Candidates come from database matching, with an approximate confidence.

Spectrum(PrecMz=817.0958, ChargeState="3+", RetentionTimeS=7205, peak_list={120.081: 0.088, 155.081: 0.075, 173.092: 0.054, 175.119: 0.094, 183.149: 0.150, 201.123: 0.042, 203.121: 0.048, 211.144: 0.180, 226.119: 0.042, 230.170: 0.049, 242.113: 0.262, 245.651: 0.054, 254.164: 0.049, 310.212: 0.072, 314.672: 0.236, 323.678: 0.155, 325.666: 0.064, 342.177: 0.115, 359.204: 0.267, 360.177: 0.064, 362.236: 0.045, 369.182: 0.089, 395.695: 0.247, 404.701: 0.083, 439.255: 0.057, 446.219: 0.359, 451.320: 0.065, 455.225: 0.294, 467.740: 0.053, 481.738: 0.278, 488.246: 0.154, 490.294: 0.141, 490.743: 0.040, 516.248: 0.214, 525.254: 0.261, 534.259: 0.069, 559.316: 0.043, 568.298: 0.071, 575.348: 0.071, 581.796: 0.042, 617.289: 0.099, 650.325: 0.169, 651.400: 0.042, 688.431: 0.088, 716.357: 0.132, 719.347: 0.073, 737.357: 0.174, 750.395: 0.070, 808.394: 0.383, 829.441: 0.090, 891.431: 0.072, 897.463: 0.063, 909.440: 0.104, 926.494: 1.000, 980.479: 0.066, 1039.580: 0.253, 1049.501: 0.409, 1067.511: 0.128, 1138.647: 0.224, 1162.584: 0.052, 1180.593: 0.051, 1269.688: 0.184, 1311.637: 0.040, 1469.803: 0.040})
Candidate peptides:
1. [TMTpro]-GQC[Carbamidomethyl]SATASLMVLPLVEEPSR | near certain, 99%
Theoretical neutral mass: 2448.2677 Da; Precursor error: -0.9 ppm; Explained intensity: 59%; Protein match: Titin (TTN, Q8WZ42); Protein's organism: Homo sapiens; Stretches of unproven order: P18-S19
Explained peaks: int. AT-H2O 155.08, int. AT 173.09, y1 175.12, int. LP-CO 183.15, int. SL 201.12, int. LP 211.14, int. VLP 310.21, y3-NH3 342.18, y3 359.20, b1 362.24, int. PLVE 439.26, y4 488.25, b2 490.29, int. PLVEE 568.30, y5 617.29, b3 650.33, y6 716.36, b4-H2O 719.35, b4 737.36, b5 808.39, y7 829.44, b6-H2O 891.43, b6 909.44, y8 926.49, b7 980.48, y9 1039.58, b8-H2O 1049.50, b8 1067.51, y10 1138.65, b9-H2O 1162.58, b9 1180.59, y11 1269.69, b10 1311.64, y13 1469.80

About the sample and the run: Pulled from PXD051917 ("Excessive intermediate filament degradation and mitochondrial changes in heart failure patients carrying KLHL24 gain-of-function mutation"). The origin of the sample is Homo sapiens. Digestion: trypsin. Tandem mass spectra were obtained on Orbitrap Exploris 480 by means of HCD fragmentation.